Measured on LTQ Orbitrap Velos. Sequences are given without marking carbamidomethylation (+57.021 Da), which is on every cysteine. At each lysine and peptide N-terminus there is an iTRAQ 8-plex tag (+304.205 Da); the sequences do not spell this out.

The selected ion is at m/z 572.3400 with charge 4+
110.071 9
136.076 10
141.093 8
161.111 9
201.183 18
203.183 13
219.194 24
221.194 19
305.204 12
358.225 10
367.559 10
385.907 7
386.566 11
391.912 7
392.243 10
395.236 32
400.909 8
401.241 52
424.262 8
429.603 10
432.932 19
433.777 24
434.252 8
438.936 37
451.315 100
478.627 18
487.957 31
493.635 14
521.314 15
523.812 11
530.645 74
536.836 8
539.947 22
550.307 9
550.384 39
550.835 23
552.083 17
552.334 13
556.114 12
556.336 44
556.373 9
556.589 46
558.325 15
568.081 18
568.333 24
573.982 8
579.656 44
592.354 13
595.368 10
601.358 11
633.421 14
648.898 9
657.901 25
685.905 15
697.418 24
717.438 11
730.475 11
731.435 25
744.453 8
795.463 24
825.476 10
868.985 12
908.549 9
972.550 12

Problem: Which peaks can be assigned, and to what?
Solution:
110.07,Imm-H
367.56,b(4)^3
401.24,b(5)^3
433.78,b(2)^2
434.25,b(1)
438.94,b(6)^3
451.32,y(1)
487.96,b(7)^3
530.65,b(8)^3
550.38,y(2)
550.84,b(4)^2
556.34,precursor-64^4
556.59,precursor-64^4 iso1
568.08,precursor-17^4
568.33,precursor-17^4 iso1
579.66,b(9)^3
592.35,b(5)-18^2
601.36,b(5)^2
633.42,y(3)-64
648.90,b(6)-18^2
657.90,b(6)^2
697.42,y(3)
731.44,b(7)^2
795.46,b(8)^2
825.48,y(4)
868.99,b(9)^2
908.55,y(5)-64
972.55,y(5)

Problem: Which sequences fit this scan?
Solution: EKPHTLFQM(+15.99)VK
Match confidence: confident, 99%

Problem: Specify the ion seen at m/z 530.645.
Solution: The peak at m/z 530.645 is the ion b(8)^3, which here means the first 8 residues (EKPHTLFQ), charge 3+.

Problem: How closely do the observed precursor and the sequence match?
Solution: The mass error is -1.1 ppm, as the calculated m/z is 572.3406.

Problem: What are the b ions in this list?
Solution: b1, b2, b4, b5, b6, b7, b8 and b9.

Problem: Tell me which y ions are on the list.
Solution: y1, y2, y3, y4 and y5.